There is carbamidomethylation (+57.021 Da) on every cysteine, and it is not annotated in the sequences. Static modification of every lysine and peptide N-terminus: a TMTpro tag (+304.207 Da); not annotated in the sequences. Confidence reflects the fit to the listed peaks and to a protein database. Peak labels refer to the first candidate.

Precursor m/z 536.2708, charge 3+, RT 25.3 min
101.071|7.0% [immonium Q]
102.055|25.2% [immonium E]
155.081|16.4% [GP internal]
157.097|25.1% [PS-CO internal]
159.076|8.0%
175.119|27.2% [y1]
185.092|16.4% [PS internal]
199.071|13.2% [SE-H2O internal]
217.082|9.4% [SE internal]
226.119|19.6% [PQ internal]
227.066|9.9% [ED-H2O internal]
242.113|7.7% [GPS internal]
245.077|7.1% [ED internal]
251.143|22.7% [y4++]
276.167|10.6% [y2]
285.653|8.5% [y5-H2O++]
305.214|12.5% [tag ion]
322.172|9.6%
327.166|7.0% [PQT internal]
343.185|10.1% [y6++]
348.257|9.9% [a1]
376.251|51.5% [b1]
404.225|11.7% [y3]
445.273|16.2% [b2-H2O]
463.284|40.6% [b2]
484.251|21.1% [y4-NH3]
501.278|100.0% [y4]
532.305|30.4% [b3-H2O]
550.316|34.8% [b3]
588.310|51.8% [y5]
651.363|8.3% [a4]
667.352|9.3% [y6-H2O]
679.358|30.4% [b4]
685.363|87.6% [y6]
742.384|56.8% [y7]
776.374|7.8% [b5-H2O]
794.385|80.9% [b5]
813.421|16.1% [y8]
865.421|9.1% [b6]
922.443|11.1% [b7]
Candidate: ASSEDAGPSPQTR - 0.99
Chemical formula: C59[13C]7H108N18[15N]2O26; Monoisotopic mass: 1605.7919 Da; Error: -0.8 ppm; Explained intensity: 98%; Protein match: Sickle tail protein homolog (KIAA1217, Q5T5P2); Residues: 1083-1095; Protein's organism: Homo sapiens; Observed mass: 1605.791 Da; Residues whose order the peaks leave open: none

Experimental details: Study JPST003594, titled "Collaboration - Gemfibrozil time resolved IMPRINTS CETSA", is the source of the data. Source organism: Homo sapiens. Conditions of this sample: strain: PC3; fraction: 17. enzyme=trypsin. Acquisition details: instrument Q Exactive, fragmentation HCD.